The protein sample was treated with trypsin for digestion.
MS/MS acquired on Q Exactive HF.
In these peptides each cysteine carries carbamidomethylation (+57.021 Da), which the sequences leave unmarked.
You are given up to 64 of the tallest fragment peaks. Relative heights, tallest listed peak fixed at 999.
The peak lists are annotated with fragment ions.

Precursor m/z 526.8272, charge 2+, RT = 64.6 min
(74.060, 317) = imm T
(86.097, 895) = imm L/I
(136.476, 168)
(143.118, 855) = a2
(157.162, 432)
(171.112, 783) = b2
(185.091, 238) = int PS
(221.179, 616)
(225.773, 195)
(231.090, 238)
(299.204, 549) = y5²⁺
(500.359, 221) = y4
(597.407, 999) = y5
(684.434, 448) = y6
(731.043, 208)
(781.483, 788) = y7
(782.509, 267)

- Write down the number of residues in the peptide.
  10 residues long.

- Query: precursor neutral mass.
  In daltons, 1051.640, from (m/z − 1.00728) × 2.

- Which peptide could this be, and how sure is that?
  GLTPSPLVLR
Confidence in the match: 0.99

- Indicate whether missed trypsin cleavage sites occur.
  There are none.